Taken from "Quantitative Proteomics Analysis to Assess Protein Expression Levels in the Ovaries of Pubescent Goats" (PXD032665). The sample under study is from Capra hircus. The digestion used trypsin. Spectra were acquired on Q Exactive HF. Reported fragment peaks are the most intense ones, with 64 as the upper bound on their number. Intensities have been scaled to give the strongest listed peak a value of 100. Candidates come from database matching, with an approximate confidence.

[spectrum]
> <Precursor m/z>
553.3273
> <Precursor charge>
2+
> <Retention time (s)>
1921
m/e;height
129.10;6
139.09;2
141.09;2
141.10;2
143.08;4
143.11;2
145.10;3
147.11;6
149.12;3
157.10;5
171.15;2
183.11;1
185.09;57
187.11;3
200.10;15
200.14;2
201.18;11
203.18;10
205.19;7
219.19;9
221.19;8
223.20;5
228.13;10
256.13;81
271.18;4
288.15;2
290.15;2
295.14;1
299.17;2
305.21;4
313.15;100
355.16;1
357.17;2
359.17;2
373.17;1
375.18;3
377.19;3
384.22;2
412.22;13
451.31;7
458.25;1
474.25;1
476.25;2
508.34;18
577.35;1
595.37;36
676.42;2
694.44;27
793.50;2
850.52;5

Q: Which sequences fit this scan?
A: (+42.01)-AAAGVVSGK(+304.21)
Reliability: confident

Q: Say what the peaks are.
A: 313.15 [b4] | 256.13 [b3] | 185.09 [b2] | 595.37 [y3] | 694.44 [y4] | 508.34 [y2] | 200.10 [internal AAG] | 412.22 [b5] | 228.13 [a3] | 451.31 [y1] | 157.10 [a2] | 850.52 [y6] | 143.08 [internal AA] | 187.11 [internal VS] | 384.22 [a5] | 793.50 [y5] | 299.17 [internal AAGV] | 676.42 [y4-H2O] | 577.35 [y3-H2O] | 295.14 [b4-H2O]

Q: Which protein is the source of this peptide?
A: TBC1 domain family member 15 (TBC1D15, A0A452G7E4), residues 2 to 10 (other genes whose proteins hold it: 2).

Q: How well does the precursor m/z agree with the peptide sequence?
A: The error is -4.1 ppm, given a calculated m/z of 553.3296.

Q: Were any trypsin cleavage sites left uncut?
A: Zero.

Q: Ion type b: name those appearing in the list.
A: b2, b3, b4 and b5.